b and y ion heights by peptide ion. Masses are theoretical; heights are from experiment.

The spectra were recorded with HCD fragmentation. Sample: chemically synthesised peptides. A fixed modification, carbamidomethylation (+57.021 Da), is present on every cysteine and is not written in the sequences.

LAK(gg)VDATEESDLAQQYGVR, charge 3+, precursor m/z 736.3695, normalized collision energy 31
175.119 [31] y1
185.128 [42] b2
274.187 [11] y2
331.209 [39] y3
427.266 [22] b3
471.748 [7] b8^2
494.272 [45] y4
526.335 [16] b4
536.269 [9] b9^2
622.331 [54] y5
641.362 [15] b5
712.399 [19] b6
750.389 [79] y6
813.446 [15] b7
821.426 [100] y7
934.510 [30] y8
942.489 [19] b8
1049.537 [19] y9
1136.569 [23] y10
1273.591 [19] b11

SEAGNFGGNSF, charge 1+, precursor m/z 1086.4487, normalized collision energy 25
217.082 [5] b2
253.118 [4] y2
288.119 [9] b3
345.140 [5] b4
367.161 [5] y3
459.183 [26] b5
481.204 [22] y5
606.252 [91] b6
628.273 [100] y6
663.273 [18] b7
720.295 [19] b8
742.315 [18] y7
799.337 [38] y8
834.338 [37] b9
870.374 [51] y9
921.370 [49] b10
999.417 [1] y10

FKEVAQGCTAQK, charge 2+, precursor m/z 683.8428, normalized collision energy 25
147.113 [10] y1
275.171 [9] y2
276.171 [62] b2
346.208 [9] y3
405.213 [35] b3
447.256 [6] y4
504.282 [29] b4
546.761 [2] b10^2
575.319 [21] b5
607.287 [6] y5
610.309 [30] y11^2
664.308 [47] y6
703.377 [21] b6
760.399 [3] b7
792.367 [41] y7
863.404 [76] y8
920.429 [3] b8
962.472 [48] y9
1021.477 [5] b9
1091.515 [100] y10
1092.514 [61] b10
1220.573 [13] b11

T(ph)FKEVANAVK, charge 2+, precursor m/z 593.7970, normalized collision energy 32
147.113 [31] y1
246.181 [11] y2
317.218 [4] y3
429.756 [23] y8^2
431.261 [5] y4
502.298 [16] y5
503.290 [10] y9^2
601.367 [27] y6
730.409 [100] y7
858.504 [26] y8
1005.573 [18] y9

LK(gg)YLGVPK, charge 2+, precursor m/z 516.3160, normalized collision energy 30
147.113 [10] y1
244.166 [100] y2
343.234 [2] y3
356.229 [10] b2
400.255 [9] y4
459.774 [11] y7^2
513.340 [8] y5
519.293 [8] b3
632.377 [3] b4
676.403 [51] y6
689.398 [5] b5
788.466 [31] b6
918.541 [14] y7

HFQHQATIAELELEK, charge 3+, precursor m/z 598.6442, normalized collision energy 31
147.113 [26] y1
275.630 [9] b4^2
276.155 [16] y2
285.135 [16] b2
339.659 [100] b5^2
375.178 [58] b6^2
389.239 [22] y3
413.193 [16] b3
425.701 [53] b7^2
482.243 [10] b8^2
517.762 [17] b9^2
518.282 [17] y4
550.252 [46] b4
582.283 [34] b10^2
631.366 [21] y5
638.825 [11] b11^2
678.311 [11] b5
691.370 [6] y12^2
703.347 [11] b12^2
749.348 [9] b6
760.409 [22] y6
828.933 [3] y14^2
831.446 [70] y7
850.395 [6] b7
944.530 [28] y8
963.480 [4] b8
1045.578 [26] y9
1116.615 [18] y10
1163.559 [4] b10

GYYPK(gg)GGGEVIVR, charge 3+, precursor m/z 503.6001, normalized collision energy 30
175.119 [5] y1
221.092 [6] b2
274.187 [5] y2
384.155 [2] b3
387.271 [10] y3
486.340 [6] y4
514.796 [8] y9^2
563.322 [100] y10^2
615.382 [2] y5
644.854 [22] y11^2
672.404 [2] y6
729.425 [3] y7
786.447 [24] y8
1028.585 [6] y9

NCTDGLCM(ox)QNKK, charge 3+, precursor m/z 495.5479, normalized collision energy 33
147.113 [23] y1
275.081 [28] b2
275.208 [6] y2
389.251 [12] y3
412.691 [52] y6^2
469.233 [17] y7^2
497.744 [86] y8^2
517.309 [5] y4
555.258 [100] y9^2
605.781 [68] y10^2
664.345 [17] y5
685.797 [17] y11^2
824.375 [28] y6
994.481 [17] y8

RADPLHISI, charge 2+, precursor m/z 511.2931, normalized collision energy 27
110.071 [11] immonium H
132.102 [2] y1
219.134 [6] y2
228.146 [4] b2
332.218 [8] y3
343.172 [19] b3
345.688 [100] b6^2
402.230 [35] b7^2
445.746 [31] b8^2
469.277 [4] y4
553.309 [24] b5
679.414 [6] y6
690.368 [24] b6
803.452 [2] b7
890.484 [2] b8

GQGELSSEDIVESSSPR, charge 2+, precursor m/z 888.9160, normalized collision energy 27
175.119 [2] y1
186.087 [25] b2
243.109 [10] b3
272.172 [12] y2
359.204 [12] y3
372.151 [16] b4
446.236 [11] y4
485.235 [11] b5
533.268 [36] y5
572.267 [6] b6
659.299 [3] b7
662.310 [45] y6
703.344 [2] y13^2
761.379 [46] y7
767.865 [1] y14^2
788.342 [3] b8
796.376 [5] y15^2
860.405 [2] y16^2
874.463 [17] y8
903.369 [6] b9
989.490 [35] y9
1016.453 [4] b10
1115.521 [7] b11
1118.532 [25] y10
1205.564 [59] y11
1244.564 [3] b12
1292.596 [100] y12
1405.681 [42] y13
1418.628 [1] b14
1534.723 [4] y14
1591.745 [19] y15

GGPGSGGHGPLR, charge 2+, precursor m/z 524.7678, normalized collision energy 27
175.119 [8] y1
212.103 [3] b3
269.124 [7] b4
356.156 [9] b5
385.256 [7] y3
390.709 [6] y8^2
413.178 [1] b6
419.220 [2] y9^2
442.277 [20] y4
467.746 [100] y10^2
496.257 [17] y11^2
579.336 [9] y5
607.258 [11] b8
636.358 [9] y6
664.280 [5] b9
693.379 [28] y7
780.411 [12] y8
837.433 [14] y9
874.417 [6] b11

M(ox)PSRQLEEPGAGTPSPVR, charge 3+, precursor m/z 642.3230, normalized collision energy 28
175.119 [5] y1
245.095 [4] b2
278.166 [19] y5^2
308.647 [3] b5^2
328.690 [3] y6^2
365.189 [6] b6^2
371.240 [9] y3
429.711 [20] b7^2
458.272 [6] y4
469.756 [71] y10^2
488.229 [3] b4
494.232 [33] b8^2
534.278 [2] y11^2
542.758 [6] b9^2
555.325 [100] y5
571.269 [19] b10^2
606.788 [12] b11^2
616.287 [5] b5
635.298 [8] b12^2
656.373 [12] y6
685.822 [4] b13^2
713.394 [56] y7
729.371 [8] b6
784.431 [16] y8
797.421 [2] y15^2
840.937 [4] y16^2
841.453 [36] y9
858.414 [25] b7
889.463 [4] y17^2
938.505 [47] y10
987.456 [74] b8
1067.548 [6] y11
1084.509 [3] b9
1141.531 [3] b10
1196.591 [1] y12
1212.568 [2] b11
1269.589 [2] b12
1370.637 [2] b13

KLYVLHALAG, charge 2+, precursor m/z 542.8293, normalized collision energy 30
147.076 [10] y2
242.186 [9] b2
260.160 [5] y3
331.198 [3] y4
377.734 [72] b6^2
405.250 [10] b3
413.253 [100] b7^2
468.257 [12] y5
469.795 [46] b8^2
504.318 [5] b4
505.313 [26] b9^2
581.341 [7] y6
617.402 [11] b5
680.409 [5] y7
754.461 [11] b6
825.498 [18] b7
843.472 [21] y8
938.582 [4] b8
956.556 [10] y9

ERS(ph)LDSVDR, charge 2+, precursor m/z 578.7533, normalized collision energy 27
175.119 [82] y1
286.151 [19] b2
290.146 [13] y2
389.214 [10] y3
453.149 [9] b3
476.246 [100] y4
514.232 [47] y8^2
591.273 [35] y5
681.260 [25] b5
704.357 [33] y6
871.356 [18] y7
982.388 [19] b8